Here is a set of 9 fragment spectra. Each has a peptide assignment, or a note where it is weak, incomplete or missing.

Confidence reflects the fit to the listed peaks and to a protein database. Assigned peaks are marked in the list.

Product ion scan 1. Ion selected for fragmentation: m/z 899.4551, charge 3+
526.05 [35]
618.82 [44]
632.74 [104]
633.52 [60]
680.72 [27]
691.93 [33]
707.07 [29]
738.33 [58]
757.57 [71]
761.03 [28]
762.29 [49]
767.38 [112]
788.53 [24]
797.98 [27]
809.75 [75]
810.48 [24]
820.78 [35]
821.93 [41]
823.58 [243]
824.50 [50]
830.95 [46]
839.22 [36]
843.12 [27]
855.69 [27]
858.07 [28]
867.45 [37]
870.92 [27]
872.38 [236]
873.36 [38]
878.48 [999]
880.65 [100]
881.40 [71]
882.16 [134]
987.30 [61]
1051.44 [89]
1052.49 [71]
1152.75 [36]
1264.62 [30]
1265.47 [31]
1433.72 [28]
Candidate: no peptide assigned

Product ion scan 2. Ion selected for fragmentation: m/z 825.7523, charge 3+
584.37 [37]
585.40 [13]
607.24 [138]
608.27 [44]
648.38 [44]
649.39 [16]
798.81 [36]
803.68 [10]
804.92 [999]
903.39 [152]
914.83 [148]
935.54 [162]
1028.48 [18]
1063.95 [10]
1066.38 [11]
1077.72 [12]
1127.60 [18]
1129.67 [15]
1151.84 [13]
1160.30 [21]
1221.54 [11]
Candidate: no peptide assigned

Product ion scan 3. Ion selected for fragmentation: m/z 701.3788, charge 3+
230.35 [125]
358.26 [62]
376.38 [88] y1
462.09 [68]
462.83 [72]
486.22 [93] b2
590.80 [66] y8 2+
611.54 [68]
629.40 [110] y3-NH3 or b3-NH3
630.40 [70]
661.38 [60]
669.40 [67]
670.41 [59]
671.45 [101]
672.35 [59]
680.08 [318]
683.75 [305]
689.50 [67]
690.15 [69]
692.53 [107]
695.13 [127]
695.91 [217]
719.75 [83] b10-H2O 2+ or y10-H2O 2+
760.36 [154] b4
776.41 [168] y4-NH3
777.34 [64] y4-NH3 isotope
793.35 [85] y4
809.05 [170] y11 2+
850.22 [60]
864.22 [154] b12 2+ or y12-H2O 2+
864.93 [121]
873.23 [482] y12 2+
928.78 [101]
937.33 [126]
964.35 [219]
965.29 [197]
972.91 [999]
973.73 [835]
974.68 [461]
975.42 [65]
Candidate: [+229.1629]-QQC[+57.0215]NYSSLVFNRK[+229.1629] (confident, 99%)

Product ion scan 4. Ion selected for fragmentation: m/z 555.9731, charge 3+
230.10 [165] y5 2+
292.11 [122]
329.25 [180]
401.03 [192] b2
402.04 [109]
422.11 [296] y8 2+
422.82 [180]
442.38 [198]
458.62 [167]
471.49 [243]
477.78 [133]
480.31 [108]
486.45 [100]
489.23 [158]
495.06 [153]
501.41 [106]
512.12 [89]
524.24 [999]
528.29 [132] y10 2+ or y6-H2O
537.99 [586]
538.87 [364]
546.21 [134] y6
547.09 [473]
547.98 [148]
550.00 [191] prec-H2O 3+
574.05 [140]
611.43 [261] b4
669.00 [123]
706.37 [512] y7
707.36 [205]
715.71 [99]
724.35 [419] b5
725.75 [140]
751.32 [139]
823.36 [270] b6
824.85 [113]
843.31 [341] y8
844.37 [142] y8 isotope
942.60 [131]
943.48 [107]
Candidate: [+229.1629]-GNPIIVHC[+57.0215]SAGVGR (confident, 99%)

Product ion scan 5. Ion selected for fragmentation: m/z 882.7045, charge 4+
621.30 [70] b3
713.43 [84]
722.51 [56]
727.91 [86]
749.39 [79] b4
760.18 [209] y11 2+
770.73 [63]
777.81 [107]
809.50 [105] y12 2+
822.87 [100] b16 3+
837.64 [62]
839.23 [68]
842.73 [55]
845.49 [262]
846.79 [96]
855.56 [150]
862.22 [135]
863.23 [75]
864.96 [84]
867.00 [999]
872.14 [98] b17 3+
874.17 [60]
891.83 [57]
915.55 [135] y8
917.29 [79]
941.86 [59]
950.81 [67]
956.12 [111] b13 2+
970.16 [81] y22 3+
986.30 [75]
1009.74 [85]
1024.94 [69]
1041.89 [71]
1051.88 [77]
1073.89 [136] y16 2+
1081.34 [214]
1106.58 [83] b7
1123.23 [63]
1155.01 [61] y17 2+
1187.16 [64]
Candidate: [+229.1629]-YLDQIDELYEDFHVVK[+229.1629]M[+15.9949]PLC[+57.0215]AGEIR (confident, 99%)

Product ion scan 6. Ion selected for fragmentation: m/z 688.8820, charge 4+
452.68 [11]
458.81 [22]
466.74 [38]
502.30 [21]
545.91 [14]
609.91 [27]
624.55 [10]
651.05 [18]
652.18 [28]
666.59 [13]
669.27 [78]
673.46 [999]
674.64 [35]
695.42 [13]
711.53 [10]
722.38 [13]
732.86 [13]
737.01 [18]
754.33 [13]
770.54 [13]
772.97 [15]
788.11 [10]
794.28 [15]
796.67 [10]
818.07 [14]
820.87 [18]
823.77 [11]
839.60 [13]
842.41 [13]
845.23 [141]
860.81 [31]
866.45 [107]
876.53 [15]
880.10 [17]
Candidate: no reliable match

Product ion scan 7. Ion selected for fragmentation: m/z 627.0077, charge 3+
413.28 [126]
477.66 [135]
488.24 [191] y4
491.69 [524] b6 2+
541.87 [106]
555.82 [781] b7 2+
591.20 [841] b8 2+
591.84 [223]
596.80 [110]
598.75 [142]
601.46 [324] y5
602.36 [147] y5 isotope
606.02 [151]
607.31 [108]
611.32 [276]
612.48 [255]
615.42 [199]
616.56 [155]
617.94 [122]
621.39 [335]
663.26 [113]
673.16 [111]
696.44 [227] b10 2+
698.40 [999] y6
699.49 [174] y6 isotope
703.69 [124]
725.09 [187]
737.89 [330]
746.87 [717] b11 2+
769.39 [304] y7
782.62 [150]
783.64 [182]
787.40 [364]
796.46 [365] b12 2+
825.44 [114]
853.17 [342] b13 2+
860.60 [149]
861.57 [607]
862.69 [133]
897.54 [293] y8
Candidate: [+229.1629]-SRGC[+57.0215]YEQAPLTVLR (confident, 99%)

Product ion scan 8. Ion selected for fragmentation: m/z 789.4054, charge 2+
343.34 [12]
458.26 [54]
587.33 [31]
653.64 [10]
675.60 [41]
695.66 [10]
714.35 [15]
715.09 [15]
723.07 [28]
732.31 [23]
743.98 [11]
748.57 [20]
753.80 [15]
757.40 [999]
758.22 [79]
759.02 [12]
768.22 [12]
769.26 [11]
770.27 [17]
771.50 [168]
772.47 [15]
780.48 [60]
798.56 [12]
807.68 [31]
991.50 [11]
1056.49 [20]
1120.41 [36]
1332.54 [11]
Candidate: unknown

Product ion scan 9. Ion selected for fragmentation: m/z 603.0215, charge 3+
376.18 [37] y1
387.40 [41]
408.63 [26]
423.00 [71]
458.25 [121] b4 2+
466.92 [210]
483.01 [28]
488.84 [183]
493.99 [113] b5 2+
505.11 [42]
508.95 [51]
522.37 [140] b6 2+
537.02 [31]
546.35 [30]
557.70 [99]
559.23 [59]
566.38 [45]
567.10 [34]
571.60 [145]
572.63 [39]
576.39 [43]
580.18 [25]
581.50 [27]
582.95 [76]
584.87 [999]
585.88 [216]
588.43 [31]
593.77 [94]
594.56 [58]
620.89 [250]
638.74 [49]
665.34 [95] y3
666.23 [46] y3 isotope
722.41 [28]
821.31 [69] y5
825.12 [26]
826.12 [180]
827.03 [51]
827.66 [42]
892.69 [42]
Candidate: [+229.1629]-K[+229.1629]WAAAGVC[+57.0215]EK[+229.1629] (confident, 99%)

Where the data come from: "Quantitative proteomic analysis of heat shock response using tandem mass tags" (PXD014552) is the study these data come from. The sample is from Saccharomyces cerevisiae. Yeast proteome changes during the heat shock response were quantified with TMT 2-plex labelling to assess the precision of peptide-level quantitation using multinotch MS3. Each labelled mix combines two conditions, was fractionated by basic-pH reversed-phase chromatography, and was analysed as a series of fractions; three such experiments were run. Fragment m/z values are accurate only to about 0.5.